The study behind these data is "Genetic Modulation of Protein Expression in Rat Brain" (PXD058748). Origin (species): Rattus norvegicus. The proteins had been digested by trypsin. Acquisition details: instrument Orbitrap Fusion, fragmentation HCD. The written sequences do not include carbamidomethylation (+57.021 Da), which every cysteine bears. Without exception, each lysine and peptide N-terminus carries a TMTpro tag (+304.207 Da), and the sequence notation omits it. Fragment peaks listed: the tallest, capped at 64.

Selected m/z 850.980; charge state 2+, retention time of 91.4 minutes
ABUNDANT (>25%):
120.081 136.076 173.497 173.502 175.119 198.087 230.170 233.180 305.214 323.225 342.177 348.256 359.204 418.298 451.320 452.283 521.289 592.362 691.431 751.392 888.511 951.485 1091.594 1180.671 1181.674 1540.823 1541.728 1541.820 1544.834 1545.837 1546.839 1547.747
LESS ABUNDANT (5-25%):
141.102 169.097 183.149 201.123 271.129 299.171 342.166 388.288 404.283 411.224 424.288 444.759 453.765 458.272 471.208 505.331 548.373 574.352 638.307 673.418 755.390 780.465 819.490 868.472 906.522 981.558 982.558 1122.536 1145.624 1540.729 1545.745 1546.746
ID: TDFSILYVVPSR (confidence 99%)
Modified residues: only the fixed ones; Formula: C73[13C]7H126N16[15N]2O22; Calculated mass: 1699.9470 Da; From protein: Tomoregulin-1 (Tmeff1, Q9QYV1); Position in protein: 306-317; Organism: Rattus norvegicus; Neutral mass: 1699.945 Da
Matched peaks: [(175.119, "y1 +R"), (359.204, "y3 +PS"), (458.272, "y4 +V"), (1180.671, "y10"), (521.289, "b2 +TD"), (755.390, "b4 +FS"), (868.472, "b5 +I"), (981.558, "b6 +L"), (342.177, "y3-NH3"), (120.081, "Imm-F"), (136.076, "Imm-Y"), (305.214, "cleaved tag")]